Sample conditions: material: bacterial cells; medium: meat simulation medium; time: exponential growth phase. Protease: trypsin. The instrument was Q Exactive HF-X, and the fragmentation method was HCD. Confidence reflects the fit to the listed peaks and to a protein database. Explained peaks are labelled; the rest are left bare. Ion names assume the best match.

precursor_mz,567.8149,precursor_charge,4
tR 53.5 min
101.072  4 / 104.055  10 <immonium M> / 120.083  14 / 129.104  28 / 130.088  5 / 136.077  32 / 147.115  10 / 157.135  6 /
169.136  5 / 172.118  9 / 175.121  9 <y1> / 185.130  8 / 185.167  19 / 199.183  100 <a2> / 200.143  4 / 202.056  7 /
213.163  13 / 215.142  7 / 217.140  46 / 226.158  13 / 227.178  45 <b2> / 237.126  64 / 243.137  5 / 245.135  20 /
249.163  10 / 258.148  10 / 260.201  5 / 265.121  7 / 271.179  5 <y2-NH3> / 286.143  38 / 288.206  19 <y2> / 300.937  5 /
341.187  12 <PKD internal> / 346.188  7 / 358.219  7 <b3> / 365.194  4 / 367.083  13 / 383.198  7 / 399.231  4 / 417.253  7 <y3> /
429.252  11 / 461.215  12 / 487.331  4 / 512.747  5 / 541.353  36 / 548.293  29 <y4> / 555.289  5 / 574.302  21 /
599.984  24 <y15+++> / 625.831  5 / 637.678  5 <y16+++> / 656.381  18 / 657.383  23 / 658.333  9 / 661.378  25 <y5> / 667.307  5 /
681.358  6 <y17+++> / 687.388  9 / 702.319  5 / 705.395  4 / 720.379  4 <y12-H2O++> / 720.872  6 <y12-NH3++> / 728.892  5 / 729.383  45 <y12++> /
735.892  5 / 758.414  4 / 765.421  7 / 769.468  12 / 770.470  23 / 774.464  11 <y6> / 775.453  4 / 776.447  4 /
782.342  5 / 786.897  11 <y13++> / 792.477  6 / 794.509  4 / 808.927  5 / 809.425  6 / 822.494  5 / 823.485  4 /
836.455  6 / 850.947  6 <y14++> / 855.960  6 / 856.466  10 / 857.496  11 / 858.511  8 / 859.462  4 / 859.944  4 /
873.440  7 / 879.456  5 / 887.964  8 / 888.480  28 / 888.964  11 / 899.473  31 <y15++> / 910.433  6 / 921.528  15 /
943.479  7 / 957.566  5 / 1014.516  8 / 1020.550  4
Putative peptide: ILMLPKDPNDDKNIIMEIR
ID confidence: confident
Close rivals: none
PTMs: none
Molecular formula: C99H170N26O30S2
Calculated monoisotopic mass: 2267.2018 Da
Precursor error: +12.7 ppm
Intensity explained: 33%
Bond coverage: 12 of 18
Precursor neutral mass: 2267.230 Da
Order taken from the database: P8-N13
Apparently also in the isolation window: RMLQEAVDALIDNGR (3+), giving y3 346.188, y4 461.215, y5 574.302, y6 687.388, b8 943.479, b9 1014.516